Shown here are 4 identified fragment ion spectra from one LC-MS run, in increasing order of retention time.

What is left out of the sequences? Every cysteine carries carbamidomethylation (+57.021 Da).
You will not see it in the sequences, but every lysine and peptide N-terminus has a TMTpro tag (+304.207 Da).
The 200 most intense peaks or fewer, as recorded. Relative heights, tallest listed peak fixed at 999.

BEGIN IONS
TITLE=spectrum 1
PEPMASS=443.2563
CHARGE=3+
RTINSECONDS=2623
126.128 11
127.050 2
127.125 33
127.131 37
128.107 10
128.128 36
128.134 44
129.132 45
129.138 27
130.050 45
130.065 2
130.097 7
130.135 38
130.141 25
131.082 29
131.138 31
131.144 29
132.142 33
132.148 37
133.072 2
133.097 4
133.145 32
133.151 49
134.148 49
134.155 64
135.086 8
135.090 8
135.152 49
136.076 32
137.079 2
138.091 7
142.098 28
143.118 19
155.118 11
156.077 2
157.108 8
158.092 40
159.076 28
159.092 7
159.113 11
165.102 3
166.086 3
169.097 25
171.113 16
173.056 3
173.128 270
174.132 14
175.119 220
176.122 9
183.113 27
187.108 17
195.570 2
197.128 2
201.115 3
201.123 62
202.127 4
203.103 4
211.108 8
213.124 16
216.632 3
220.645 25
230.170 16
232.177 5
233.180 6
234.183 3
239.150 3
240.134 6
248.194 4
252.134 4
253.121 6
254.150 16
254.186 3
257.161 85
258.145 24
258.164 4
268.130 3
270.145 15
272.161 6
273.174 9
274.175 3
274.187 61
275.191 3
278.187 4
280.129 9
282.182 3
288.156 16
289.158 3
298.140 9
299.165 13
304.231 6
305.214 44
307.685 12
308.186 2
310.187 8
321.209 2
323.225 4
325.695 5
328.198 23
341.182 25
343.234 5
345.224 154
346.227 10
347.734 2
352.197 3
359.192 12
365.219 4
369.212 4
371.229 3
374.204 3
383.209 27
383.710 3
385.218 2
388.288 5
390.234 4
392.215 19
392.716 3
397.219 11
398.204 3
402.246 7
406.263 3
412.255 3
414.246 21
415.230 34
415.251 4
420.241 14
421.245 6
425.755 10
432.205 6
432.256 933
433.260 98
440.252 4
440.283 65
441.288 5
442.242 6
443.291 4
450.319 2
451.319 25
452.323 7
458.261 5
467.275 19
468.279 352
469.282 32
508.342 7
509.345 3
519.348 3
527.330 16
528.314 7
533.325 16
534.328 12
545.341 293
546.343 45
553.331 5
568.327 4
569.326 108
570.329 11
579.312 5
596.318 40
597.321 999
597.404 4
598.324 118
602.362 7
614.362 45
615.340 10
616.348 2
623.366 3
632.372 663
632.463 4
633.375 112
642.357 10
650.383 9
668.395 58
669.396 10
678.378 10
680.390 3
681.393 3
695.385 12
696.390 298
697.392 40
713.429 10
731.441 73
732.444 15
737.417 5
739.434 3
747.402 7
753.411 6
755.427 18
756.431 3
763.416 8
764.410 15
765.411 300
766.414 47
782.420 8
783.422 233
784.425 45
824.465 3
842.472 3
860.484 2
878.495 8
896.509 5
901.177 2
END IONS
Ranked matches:
1. YEVSISAVR - 0.99
Fragment matches: 126.128 -> tag reporter | 127.125 -> tag reporter | 127.131 -> tag reporter | 128.128 -> tag reporter | 128.134 -> tag reporter | 129.132 -> tag reporter | 129.138 -> tag reporter | 130.135 -> tag reporter | 130.141 -> tag reporter | 131.082 -> int(SA-CO) | 131.138 -> tag reporter | 131.144 -> tag reporter | 132.142 -> tag reporter | 132.148 -> tag reporter | 133.145 -> tag reporter | 133.151 -> tag reporter | 134.148 -> tag reporter | 134.155 -> tag reporter | 135.152 -> tag reporter | 136.076 -> imm. Y | 137.079 -> imm. Y isotope | 143.118 -> int(AV-CO) | 157.108 -> y1-H2O+ | 158.092 -> y1-NH3+ | 159.076 -> int(SA) | 159.113 -> int(VS-CO) | 169.097 -> int(VS-H2O) | 171.113 -> int(AV) | 173.128 -> int(SI-CO) | 174.132 -> int(SI-CO) isotope | 175.119 -> y1+ | 176.122 -> y1+ isotope | 183.113 -> int(SI-H2O) | 187.108 -> int(VS) | 201.123 -> int(SI) | 202.127 -> int(SI) isotope | 216.632 -> y4++ | 240.134 -> int(SAV-H2O) | 254.150 -> int(ISA-H2O) | 257.161 -> y2-NH3+ | 258.145 -> int(SAV) | 258.164 -> y2-NH3+ isotope | 270.145 -> int(SIS-H2O) | 272.161 -> int(ISA) | 273.174 -> y5++ | 274.187 -> y2+ | 275.191 -> y2+ isotope | 288.156 -> int(SIS) | 289.158 -> int(SIS) isotope | 305.214 -> intact tag | 307.685 -> y6-H2O++ | 308.186 -> y6-H2O++ isotope | 328.198 -> y3-NH3+ | 345.224 -> y3+ | 346.227 -> y3+ isotope | 359.192 -> int(SISA) | 371.229 -> int(ISAV) | 414.246 -> y4-H2O+ | 415.230 -> y4-NH3+ | 415.251 -> y4-H2O+ isotope | 432.256 -> y4+ | 433.260 -> y4+ isotope | 440.283 -> a1+ | 441.288 -> a1+ isotope | 468.279 -> b1+ | 469.282 -> b1+ isotope | 527.330 -> y5-H2O+ | 528.314 -> y5-NH3+ | 545.341 -> y5+ | 546.343 -> y5+ isotope | 569.326 -> a2+ | 570.329 -> a2+ isotope | 579.312 -> b2-H2O+ | 597.321 -> b2+ | 598.324 -> b2+ isotope | 614.362 -> y6-H2O+ | 615.340 -> y6-NH3+ | 616.348 -> y6-NH3+ isotope | 632.372 -> y6+ | 633.375 -> y6+ isotope | 668.395 -> a3+ | 669.396 -> a3+ isotope | 678.378 -> b3-H2O+ | 696.390 -> b3+ | 697.392 -> b3+ isotope | 713.429 -> y7-H2O+ | 731.441 -> y7+ | 732.444 -> y7+ isotope | 755.427 -> a4+ | 756.431 -> a4+ isotope | 765.411 -> b4-H2O+ | 766.414 -> b4-H2O+ isotope | 783.422 -> b4+ | 784.425 -> b4+ isotope | 842.472 -> y8-H2O+ | 860.484 -> y8+ | 878.495 -> b5-H2O+ | 896.509 -> b5+

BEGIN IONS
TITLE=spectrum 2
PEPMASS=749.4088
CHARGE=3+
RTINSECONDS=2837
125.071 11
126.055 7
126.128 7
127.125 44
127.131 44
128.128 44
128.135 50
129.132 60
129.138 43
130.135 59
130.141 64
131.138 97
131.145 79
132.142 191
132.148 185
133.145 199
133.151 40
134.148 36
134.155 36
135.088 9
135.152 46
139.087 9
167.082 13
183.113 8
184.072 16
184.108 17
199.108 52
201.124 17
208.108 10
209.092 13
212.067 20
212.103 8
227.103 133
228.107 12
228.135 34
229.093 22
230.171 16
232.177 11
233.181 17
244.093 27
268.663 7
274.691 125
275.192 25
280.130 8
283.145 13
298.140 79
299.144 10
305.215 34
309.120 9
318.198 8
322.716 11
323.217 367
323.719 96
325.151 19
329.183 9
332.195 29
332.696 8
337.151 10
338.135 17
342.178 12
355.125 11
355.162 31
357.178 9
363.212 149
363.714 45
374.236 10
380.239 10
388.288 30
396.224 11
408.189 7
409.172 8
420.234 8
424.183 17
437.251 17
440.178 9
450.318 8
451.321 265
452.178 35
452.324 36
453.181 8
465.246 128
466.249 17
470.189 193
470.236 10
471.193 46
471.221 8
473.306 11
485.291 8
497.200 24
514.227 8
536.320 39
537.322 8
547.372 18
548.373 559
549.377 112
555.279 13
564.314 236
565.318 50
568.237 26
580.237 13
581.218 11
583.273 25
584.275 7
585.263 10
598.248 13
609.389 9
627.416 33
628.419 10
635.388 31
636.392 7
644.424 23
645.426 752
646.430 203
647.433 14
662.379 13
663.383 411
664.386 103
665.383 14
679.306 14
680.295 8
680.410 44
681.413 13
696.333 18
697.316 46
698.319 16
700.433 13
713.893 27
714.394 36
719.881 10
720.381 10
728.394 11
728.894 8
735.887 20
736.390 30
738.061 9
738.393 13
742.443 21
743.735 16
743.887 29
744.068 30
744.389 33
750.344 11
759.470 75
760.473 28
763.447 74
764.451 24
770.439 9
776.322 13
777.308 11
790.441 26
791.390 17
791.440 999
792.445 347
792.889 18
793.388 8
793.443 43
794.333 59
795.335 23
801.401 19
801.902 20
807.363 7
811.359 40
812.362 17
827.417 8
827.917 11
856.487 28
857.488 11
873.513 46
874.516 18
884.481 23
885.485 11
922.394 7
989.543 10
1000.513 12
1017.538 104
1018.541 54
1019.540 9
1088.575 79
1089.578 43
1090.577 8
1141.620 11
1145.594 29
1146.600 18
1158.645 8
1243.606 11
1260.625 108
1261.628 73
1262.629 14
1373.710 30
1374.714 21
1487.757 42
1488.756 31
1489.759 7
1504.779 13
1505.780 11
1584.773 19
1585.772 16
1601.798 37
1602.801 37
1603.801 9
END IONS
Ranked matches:
1. CVVQPEAGDLNNPPK - 0.99
Fragment matches: 126.128 -> tag reporter | 127.125 -> tag reporter | 127.131 -> tag reporter | 128.128 -> tag reporter | 128.135 -> tag reporter | 129.132 -> tag reporter | 129.138 -> tag reporter | 130.135 -> tag reporter | 130.141 -> tag reporter | 131.138 -> tag reporter | 131.145 -> tag reporter | 132.142 -> tag reporter | 132.148 -> tag reporter | 133.145 -> tag reporter | 133.151 -> tag reporter | 134.148 -> tag reporter | 134.155 -> tag reporter | 135.152 -> tag reporter | 184.108 -> int(NP-CO) | 199.108 -> int(PE-CO) | 209.092 -> int(PE-H2O) | 212.103 -> int(NP) | 227.103 -> int(PE) | 228.107 -> int(PE) isotope | 228.135 -> int(VQ) | 229.093 -> int(NN) | 244.093 -> int(AGD) | 274.691 -> y2++ | 275.192 -> y2++ isotope | 280.130 -> int(PEA-H2O) | 298.140 -> int(PEA) | 299.144 -> int(PEA) isotope | 305.215 -> intact tag | 323.217 -> y3++ | 323.719 -> y3++ isotope | 337.151 -> int(QPE-H2O) | 342.178 -> int(LNN) | 355.162 -> int(QPE) | 357.178 -> int(AGDL) | 380.239 -> y4++ | 437.251 -> a1+ | 451.321 -> y1+ | 452.324 -> y1+ isotope | 465.246 -> b1+ | 466.249 -> b1+ isotope | 470.189 -> int(PEAGD) | 471.193 -> int(PEAGD) isotope | 485.291 -> y6-NH3++ | 536.320 -> a2+ | 537.322 -> a2+ isotope | 548.373 -> y2+ | 549.377 -> y2+ isotope | 564.314 -> b2+ | 565.318 -> b2+ isotope | 583.273 -> int(PEAGDL) | 584.275 -> int(PEAGDL) isotope | 627.416 -> y3-H2O+ | 628.419 -> y3-H2O+ isotope | 635.388 -> a3+ | 636.392 -> a3+ isotope | 645.426 -> y3+ | 646.430 -> y3+ isotope | 647.433 -> y3+ 2nd isotope | 663.383 -> b3+ | 664.386 -> b3+ isotope | 665.383 -> b3+ 2nd isotope | 719.881 -> y11-NH3++ | 720.381 -> y11-NH3++ isotope | 728.394 -> y11++ | 728.894 -> y11++ isotope | 742.443 -> y4-NH3+ | 743.735 -> p-NH3+++ | 744.068 -> p-NH3+++ isotope | 759.470 -> y4+ | 760.473 -> y4+ isotope | 763.447 -> a4+ | 764.451 -> a4+ isotope | 791.440 -> b4+ | 792.445 -> b4+ isotope | 793.443 -> b4+ 2nd isotope | 856.487 -> y5-NH3+ | 857.488 -> y5-NH3+ isotope | 873.513 -> y5+ | 874.516 -> y5+ isotope | 989.543 -> a6+ | 1000.513 -> b6-NH3+ | 1017.538 -> b6+ | 1018.541 -> b6+ isotope | 1019.540 -> b6+ 2nd isotope | 1088.575 -> b7+ | 1089.578 -> b7+ isotope | 1090.577 -> b7+ 2nd isotope | 1141.620 -> y8-NH3+ | 1145.594 -> b8+ | 1146.600 -> b8+ isotope | 1158.645 -> y8+ | 1243.606 -> b9-NH3+ | 1260.625 -> b9+ | 1261.628 -> b9+ isotope | 1262.629 -> b9+ 2nd isotope | 1373.710 -> b10+ | 1374.714 -> b10+ isotope | 1487.757 -> b11+ | 1488.756 -> b11+ isotope | 1489.759 -> b11+ 2nd isotope | 1584.773 -> b12-NH3+ | 1585.772 -> b12-NH3+ isotope | 1601.798 -> b12+ | 1602.801 -> b12+ isotope | 1603.801 -> b12+ 2nd isotope

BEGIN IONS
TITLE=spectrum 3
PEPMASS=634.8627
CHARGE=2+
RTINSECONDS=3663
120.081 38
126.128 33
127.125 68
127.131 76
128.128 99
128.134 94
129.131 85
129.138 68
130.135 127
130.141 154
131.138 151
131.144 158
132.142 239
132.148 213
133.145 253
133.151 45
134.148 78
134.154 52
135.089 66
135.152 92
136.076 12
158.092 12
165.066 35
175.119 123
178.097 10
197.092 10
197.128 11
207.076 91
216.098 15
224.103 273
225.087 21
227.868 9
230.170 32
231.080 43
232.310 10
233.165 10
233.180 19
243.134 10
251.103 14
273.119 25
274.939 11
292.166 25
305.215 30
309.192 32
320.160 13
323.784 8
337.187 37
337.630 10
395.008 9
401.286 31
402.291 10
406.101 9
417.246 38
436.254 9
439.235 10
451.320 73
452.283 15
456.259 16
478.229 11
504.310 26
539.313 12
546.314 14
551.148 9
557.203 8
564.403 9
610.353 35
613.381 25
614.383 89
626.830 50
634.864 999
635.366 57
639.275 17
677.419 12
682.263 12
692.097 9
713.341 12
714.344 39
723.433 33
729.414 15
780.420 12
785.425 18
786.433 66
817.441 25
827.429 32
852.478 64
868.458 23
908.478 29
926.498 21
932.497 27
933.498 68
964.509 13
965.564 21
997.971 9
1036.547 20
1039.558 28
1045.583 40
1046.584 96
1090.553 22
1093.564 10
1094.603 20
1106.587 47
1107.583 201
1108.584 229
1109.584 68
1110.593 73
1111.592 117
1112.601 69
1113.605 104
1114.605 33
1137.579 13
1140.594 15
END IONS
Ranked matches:
1. FSALELER - 0.90
Fragment matches: 120.081 -> imm. F | 126.128 -> tag reporter | 127.125 -> tag reporter | 127.131 -> tag reporter | 128.128 -> tag reporter | 128.134 -> tag reporter | 129.131 -> tag reporter | 129.138 -> tag reporter | 130.135 -> tag reporter | 130.141 -> tag reporter | 131.138 -> tag reporter | 131.144 -> tag reporter | 132.142 -> tag reporter | 132.148 -> tag reporter | 133.145 -> tag reporter | 133.151 -> tag reporter | 134.148 -> tag reporter | 134.154 -> tag reporter | 135.152 -> tag reporter | 158.092 -> y1-NH3+ | 175.119 -> y1+ | 305.215 -> intact tag | 417.246 -> y3+ | 452.283 -> b1+ | 539.313 -> b2+ | 610.353 -> b3+ | 634.864 -> p++ | 635.366 -> p++ isotope | 723.433 -> b4+ | 817.441 -> y7+ | 852.478 -> b5+ | 965.564 -> b6+ | 1094.603 -> b7+

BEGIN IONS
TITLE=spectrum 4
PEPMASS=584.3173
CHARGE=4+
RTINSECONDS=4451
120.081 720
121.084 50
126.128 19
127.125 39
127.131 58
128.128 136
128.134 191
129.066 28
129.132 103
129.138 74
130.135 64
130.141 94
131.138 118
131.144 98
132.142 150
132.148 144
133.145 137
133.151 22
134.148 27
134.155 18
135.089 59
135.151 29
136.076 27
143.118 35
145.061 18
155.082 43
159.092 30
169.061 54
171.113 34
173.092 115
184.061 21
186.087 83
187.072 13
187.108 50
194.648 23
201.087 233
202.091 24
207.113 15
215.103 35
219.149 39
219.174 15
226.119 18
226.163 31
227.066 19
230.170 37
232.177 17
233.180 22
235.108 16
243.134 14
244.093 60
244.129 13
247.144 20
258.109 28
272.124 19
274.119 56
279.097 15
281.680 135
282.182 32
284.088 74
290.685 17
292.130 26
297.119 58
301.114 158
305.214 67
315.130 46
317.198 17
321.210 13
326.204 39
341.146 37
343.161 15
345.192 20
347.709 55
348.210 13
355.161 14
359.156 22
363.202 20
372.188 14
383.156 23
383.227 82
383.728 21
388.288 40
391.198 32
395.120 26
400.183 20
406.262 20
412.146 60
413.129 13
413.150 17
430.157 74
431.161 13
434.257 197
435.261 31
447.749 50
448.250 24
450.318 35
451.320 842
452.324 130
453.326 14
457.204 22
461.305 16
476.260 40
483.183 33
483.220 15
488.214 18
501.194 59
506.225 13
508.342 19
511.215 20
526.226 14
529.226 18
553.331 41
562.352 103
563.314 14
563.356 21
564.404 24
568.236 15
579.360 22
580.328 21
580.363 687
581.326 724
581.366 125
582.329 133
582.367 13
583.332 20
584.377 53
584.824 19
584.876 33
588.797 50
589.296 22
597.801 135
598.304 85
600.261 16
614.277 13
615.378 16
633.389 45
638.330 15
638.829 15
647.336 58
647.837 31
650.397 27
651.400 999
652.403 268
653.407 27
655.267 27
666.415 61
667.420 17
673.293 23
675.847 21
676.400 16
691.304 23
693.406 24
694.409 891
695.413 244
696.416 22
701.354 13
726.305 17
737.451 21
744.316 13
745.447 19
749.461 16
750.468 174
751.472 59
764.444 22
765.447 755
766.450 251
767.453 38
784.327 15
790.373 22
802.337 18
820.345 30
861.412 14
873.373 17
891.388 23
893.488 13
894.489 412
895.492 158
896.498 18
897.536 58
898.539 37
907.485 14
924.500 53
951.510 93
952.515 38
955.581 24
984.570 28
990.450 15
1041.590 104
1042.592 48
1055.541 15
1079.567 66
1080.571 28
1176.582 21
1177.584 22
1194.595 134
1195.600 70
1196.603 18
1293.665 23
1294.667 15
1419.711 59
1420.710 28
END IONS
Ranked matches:
1. EFLAEGQDVGSFVAEK - 0.99
Fragment matches: 120.081 -> imm. F | 121.084 -> imm. F isotope | 126.128 -> tag reporter | 127.125 -> tag reporter | 127.131 -> tag reporter | 128.128 -> tag reporter | 128.134 -> tag reporter | 129.132 -> tag reporter | 129.138 -> tag reporter | 130.135 -> tag reporter | 130.141 -> tag reporter | 131.138 -> tag reporter | 131.144 -> tag reporter | 132.142 -> tag reporter | 132.148 -> tag reporter | 133.145 -> tag reporter | 133.151 -> tag reporter | 134.148 -> tag reporter | 134.155 -> tag reporter | 135.151 -> tag reporter | 143.118 -> int(VA-CO) | 145.061 -> int(GS) | 169.061 -> int(EG-H2O) | 171.113 -> int(VA) | 173.092 -> int(AE-CO) | 186.087 -> int(GQ) | 187.072 -> int(EG) | 187.108 -> int(DV-CO) | 201.087 -> int(AE) | 202.091 -> int(AE) isotope | 207.113 -> int(SF-CO) | 215.103 -> int(DV) | 219.149 -> int(FV-CO) | 226.119 -> int(VGS-H2O) | 226.163 -> y1++ | 235.108 -> int(SF) | 244.093 -> int(QD) | 244.129 -> int(VGS) | 247.144 -> int(FV) | 258.109 -> int(AEG) | 272.124 -> int(DVG) | 274.119 -> int(GSF-H2O) | 281.680 -> y2-H2O++ | 282.182 -> y2-H2O++ isotope | 290.685 -> y2++ | 292.130 -> int(GSF) | 297.119 -> int(EGQ-H2O) | 301.114 -> int(GQD) | 305.214 -> intact tag | 315.130 -> int(EGQ) | 317.198 -> y3-H2O++ | 326.204 -> y3++ | 343.161 -> int(QDV) | 359.156 -> int(DVGS) | 391.198 -> int(VGSF) | 400.183 -> int(GQDV) | 406.262 -> a1+ | 430.157 -> int(EGQD) | 431.161 -> int(EGQD) isotope | 434.257 -> b1+ | 435.261 -> b1+ isotope | 451.320 -> y1+ | 452.324 -> y1+ isotope | 453.326 -> y1+ 2nd isotope | 553.331 -> a2+ | 562.352 -> y2-H2O+ | 563.314 -> b2-H2O+ | 563.356 -> y2-H2O+ isotope | 580.363 -> y2+ | 581.326 -> b2+ | 581.366 -> y2+ isotope | 582.329 -> b2+ isotope | 582.367 -> y2+ 2nd isotope | 583.332 -> b2+ 2nd isotope | 633.389 -> y3-H2O+ | 651.400 -> y3+ | 652.403 -> y3+ isotope | 653.407 -> y3+ 2nd isotope | 666.415 -> a3+ | 667.420 -> a3+ isotope | 676.400 -> b3-H2O+ | 694.409 -> b3+ | 695.413 -> b3+ isotope | 696.416 -> b3+ 2nd isotope | 737.451 -> a4+ | 750.468 -> y4+ | 751.472 -> y4+ isotope | 765.447 -> b4+ | 766.450 -> b4+ isotope | 767.453 -> b4+ 2nd isotope | 894.489 -> b5+ | 895.492 -> b5+ isotope | 896.498 -> b5+ 2nd isotope | 897.536 -> y5+ | 898.539 -> y5+ isotope | 951.510 -> b6+ | 952.515 -> b6+ isotope | 984.570 -> y6+ | 1041.590 -> y7+ | 1042.592 -> y7+ isotope | 1079.567 -> b7+ | 1080.571 -> b7+ isotope | 1176.582 -> b8-H2O+ | 1177.584 -> b8-H2O+ isotope | 1194.595 -> b8+ | 1195.600 -> b8+ isotope | 1196.603 -> b8+ 2nd isotope | 1293.665 -> b9+ | 1294.667 -> b9+ isotope | 1419.711 -> b11-H2O+ | 1420.710 -> b11-H2O+ isotope

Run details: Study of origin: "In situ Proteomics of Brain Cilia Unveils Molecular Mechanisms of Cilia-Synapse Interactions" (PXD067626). Taxon: Mus musculus. Sample details: extract: streptavidin-enriched biotinylated proteins; fraction: fraction 5. The sample was digested using trypsin. Fragmented by HCD.